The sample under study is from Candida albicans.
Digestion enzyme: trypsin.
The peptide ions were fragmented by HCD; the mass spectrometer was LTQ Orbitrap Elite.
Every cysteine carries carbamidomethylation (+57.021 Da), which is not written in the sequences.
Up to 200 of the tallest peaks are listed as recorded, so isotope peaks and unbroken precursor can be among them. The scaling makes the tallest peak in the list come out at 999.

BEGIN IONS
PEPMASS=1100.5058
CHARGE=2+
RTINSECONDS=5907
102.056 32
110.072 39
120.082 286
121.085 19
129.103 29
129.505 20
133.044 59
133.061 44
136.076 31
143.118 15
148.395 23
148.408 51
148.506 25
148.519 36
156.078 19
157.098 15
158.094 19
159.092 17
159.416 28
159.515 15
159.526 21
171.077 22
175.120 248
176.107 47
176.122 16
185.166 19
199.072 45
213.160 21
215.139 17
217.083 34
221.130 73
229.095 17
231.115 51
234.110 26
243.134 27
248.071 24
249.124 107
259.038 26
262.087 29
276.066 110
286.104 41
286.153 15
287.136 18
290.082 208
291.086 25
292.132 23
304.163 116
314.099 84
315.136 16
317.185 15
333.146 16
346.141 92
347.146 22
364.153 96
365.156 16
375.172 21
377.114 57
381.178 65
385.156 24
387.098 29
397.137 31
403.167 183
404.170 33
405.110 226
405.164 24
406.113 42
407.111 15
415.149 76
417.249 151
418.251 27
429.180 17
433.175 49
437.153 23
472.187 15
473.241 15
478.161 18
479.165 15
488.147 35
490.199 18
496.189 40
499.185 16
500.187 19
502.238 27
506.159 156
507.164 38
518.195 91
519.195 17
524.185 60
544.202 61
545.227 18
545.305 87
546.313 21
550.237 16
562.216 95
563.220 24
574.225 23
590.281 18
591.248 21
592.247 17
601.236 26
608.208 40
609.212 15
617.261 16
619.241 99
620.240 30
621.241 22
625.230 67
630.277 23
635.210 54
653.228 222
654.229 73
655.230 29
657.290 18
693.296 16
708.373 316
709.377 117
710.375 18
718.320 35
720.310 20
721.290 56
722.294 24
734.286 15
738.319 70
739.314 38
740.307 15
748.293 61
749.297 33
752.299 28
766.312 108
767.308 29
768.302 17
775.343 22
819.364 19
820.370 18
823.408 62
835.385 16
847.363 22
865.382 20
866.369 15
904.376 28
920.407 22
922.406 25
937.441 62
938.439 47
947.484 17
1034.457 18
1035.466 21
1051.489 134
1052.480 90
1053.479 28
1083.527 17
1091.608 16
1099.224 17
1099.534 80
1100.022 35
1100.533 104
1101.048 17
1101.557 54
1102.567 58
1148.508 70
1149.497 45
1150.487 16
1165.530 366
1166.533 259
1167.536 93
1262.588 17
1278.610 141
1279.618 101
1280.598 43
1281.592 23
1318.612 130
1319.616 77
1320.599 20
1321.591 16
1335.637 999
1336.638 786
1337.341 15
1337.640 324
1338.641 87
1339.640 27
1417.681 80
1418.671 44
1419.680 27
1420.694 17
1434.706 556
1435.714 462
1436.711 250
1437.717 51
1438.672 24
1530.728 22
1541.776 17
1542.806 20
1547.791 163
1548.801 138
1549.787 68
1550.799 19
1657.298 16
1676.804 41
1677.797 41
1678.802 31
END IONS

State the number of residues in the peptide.
Its length is 18 residues.

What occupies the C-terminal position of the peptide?
Arginine (R).

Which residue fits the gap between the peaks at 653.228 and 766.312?
For a gap of 113.084, the match is leucine or isoleucine (L/I), with residue mass 113.084.

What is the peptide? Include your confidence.
FTDCEIVGLNNNDYQIER
P(correct): 99%

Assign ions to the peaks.
y11 (1335.637), y11 iso1 (1336.638), y12 (1434.706), y12 iso1 (1435.714), y9 (1165.530), y11 iso2 (1337.640), y5 (708.373), imm(F) (120.082), y9 iso1 (1166.533), y12 iso2 (1436.711), y1 (175.120), internal-DCE (405.110), b5 (653.228), internal-CE (290.082), internal-CEI (403.167), y13 (1547.791), internal-TDCE (506.159), y3 (417.249), y10 (1278.610), y13 iso1 (1548.801), y8 (1051.489), y11-NH3 (1318.612), y5 iso1 (709.377), y2 (304.163), internal-DC (276.066), b6 (766.312), b2 (249.124), y10 iso1 (1279.618), b3 (364.153), y9 iso2 (1167.536), b3-H2O (346.141), internal-DCEI (518.195), y11 iso3 (1338.641), y4 (545.305), y12-NH3 (1417.681), y11-NH3 iso1 (1319.616), a2 (221.130), b5 iso1 (654.229), y9-NH3 (1148.508), a6 (738.319), a5 (625.230), y7 (937.441), y6 (823.408), b6-H2O (748.293), b4 (524.185), imm(C(cam)) (133.044), internal-TDC (377.114), b5-H2O (635.210), y12 iso3 (1437.717), b2-H2O (231.115), y7 iso1 (938.439), internal-TD-H2O (199.072), internal-DCE iso1 (406.113), a4 (496.189), internal-TDCE iso1 (507.164), internal-TD (217.083), b6-H2O iso1 (749.297), internal-CEI iso1 (404.170), imm(E) (102.056), imm(Y) (136.076), b5 iso2 (655.230), b6 iso1 (767.308), internal-DCE-H2O (387.098), internal-CE-CO (262.087), internal-VG-CO (129.103), internal-CEIV (502.238), internal-EI (243.134), y3 iso1 (418.251), internal-CE iso1 (291.086), b8 (922.406), internal-DC-CO (248.071), internal-CEI-H2O (385.156), internal-YQ (292.132), b7-H2O (847.363), b3-H2O iso1 (347.146), y7-NH3 (920.407), internal-IV (213.160), y4 iso1 (546.313), y8-NH3 iso1 (1035.466), b7 (865.382), imm(F) iso1 (121.085), y1-NH3 (158.094), internal-IV-CO (185.166), y5 iso2 (710.375), y2-NH3 (287.136), y8-NH3 (1034.457), internal-NN (229.095), internal-EI-CO (215.139), internal-DCEI iso1 (519.195), b3 iso1 (365.156), y1 iso1 (176.122), y2-H2O (286.153), internal-VG (157.098)

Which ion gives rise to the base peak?
The signal at m/z 1335.637 corresponds to y11, namely the last 11 residues (GLNNNDYQIER), charge 1+.